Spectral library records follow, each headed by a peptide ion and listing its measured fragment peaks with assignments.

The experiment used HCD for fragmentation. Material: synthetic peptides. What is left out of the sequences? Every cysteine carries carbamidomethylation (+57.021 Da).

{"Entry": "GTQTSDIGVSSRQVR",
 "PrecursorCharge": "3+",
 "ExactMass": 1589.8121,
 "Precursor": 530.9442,
 "x": [113.07, 129.10, 131.08, 141.07, 158.09, 159.08, 179.05, 185.09, 212.10, 213.09, 230.11, 251.15, 269.12, 287.14, 366.71, 370.17, 388.18, 415.15, 416.24, 444.75, 460.57, 466.25, 466.58, 472.25, 478.25, 485.92, 492.91, 493.23, 493.56, 498.59, 498.92, 499.25, 500.60, 501.30, 504.59, 504.93, 505.93, 510.27, 511.94, 513.26, 518.94, 519.27, 524.26, 524.60, 524.94, 558.81, 572.31, 593.32, 602.33, 634.84, 643.84, 652.85, 657.84, 670.80, 681.32, 681.82, 698.87, 699.36, 702.85, 706.85, 707.87, 708.37, 716.88, 746.37],
 "height": [3, 5, 10, 10, 2, 12, 3, 2, 2, 1, 3, 4, 9, 3, 4, 1, 3, 3, 2, 24, 1, 7, 9, 40, 6, 1, 5, 5, 2, 4, 6, 3, 1, 25, 1, 1, 4, 3, 2, 3, 9, 16, 2, 3, 40, 18, 1, 1, 53, 2, 4, 100, 1, 4, 2, 2, 1, 5, 1, 1, 13, 28, 41, 3],
 "annotation": ["", "", "a2", "b2-H2O", "y1-NH3", "b2", "", "", "internal TQ-H2O", "", "internal TQ", "", "b3-H2O", "b3", "y6(2+)", "b4-H2O", "b4", "", "y7(2+)", "y8(2+)", "", "", "", "", "y13(3+)", "", "", "", "", "", "", "", "", "y9(2+)", "", "", "", "", "y14(3+)", "", "", "", "", "", "parent-H2O(3+)", "y10(2+)", "", "y11-H2O(2+)", "y11(2+)", "", "y12-H2O(2+)", "y12(2+)", "", "", "", "", "", "", "", "", "y13-H2O(2+)", "y13-NH3(2+)", "y13(2+)", ""]}
Estimated probability: 99%